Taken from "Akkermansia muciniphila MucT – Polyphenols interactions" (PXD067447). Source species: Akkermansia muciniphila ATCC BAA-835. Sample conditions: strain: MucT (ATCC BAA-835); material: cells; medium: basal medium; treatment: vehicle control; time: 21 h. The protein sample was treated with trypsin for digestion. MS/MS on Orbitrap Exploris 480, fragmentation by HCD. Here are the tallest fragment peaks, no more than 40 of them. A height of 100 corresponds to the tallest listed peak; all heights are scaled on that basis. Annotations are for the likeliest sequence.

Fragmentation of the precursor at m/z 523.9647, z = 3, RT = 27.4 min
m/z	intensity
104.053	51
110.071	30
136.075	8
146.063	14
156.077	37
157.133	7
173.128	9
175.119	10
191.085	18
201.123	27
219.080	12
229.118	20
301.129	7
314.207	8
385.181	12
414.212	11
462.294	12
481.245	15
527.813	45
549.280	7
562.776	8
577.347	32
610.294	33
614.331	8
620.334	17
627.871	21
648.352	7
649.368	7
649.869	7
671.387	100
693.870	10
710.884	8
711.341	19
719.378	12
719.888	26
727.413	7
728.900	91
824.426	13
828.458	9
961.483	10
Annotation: [(175.119, "y1 +R"), (462.294, "y8++"), (527.813, "y9++ +M"), (577.347, "y10++ +V"), (627.871, "y11++ +T"), (671.387, "y12++ +S"), (728.900, "y13++ +D"), (229.118, "b2 +ID"), (719.888, "y13-H2O++"), (201.123, "a2"), (104.053, "immonium M")]
Matches: {"IDSTVMLLTPRPAR": "99%"}
Calculated monoisotopic mass: 1568.8708 Da; Error: +0.9 ppm; Backbone bonds with an ion: 7 of 13; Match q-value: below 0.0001; Protein: Ribosomal RNA small subunit methyltransferase A (rsmA, B2UR67); Location: 191-204; Residues the ladder does not order: L7-A13
Looks chimeric with: MSILYHLTPQTQH (3+, m/z 523.60): y1 156.077, b2 219.080, y3 385.181, y5 610.294, y6 711.341, y7 824.426, y8 961.483